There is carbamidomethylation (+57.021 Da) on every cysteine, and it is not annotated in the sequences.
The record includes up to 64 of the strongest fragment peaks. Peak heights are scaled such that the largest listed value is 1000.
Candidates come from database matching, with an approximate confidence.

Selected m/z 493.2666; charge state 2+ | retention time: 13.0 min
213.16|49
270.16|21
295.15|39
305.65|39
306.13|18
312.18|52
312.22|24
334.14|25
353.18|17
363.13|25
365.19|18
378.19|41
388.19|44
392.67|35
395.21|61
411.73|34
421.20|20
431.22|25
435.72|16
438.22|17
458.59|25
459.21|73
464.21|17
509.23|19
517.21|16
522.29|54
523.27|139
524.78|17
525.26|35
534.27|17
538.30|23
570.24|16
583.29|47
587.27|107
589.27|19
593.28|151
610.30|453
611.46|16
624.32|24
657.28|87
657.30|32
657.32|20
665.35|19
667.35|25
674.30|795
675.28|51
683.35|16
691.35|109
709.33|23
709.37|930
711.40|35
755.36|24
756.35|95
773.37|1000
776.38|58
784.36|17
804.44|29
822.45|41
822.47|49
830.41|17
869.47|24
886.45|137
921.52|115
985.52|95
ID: VIVSQM(+15.99)HR
P(correct): 0.99
Monoisotopic mass: 984.5175 Da | Precursor error: +1.2 ppm | Bonds covered: 6 of 7 | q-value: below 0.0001 | Protein match: DNA-directed RNA polymerase subunit beta (rpoB, B8GZW7) | Taxon: Caulobacter vibrioides | Neutral mass: 984.519 Da | Residues the ladder does not order: H7-R8
Fragment matches:
* 213.16 = b2
* 295.15 = y2-17
* 312.18 = y2
* 312.22 = b3
* 363.13 = SQM(+15.99) internal
* 378.19 = y6-18^2
* 395.21 = y3-64
* 459.21 = y3
* 523.27 = y4-64
* 570.24 = y4-17
* 587.27 = y4
* 610.30 = y5-64
* 657.28 = y5-17
* 657.32 = b6-17
* 674.30 = y5
* 709.37 = y6-64
* 755.36 = y6-18
* 756.35 = y6-17
* 773.37 = y6
* 886.45 = y7
* 985.52 = prec

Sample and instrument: The sample comes from Caulobacter vibrioides NA1000. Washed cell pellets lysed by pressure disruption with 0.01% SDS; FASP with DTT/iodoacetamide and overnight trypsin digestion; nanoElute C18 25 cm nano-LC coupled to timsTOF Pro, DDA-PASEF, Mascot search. Recorded for this sample: strain: NA1000; material: whole cells. Digestion enzyme: trypsin. Spectra from timsTOF Pro.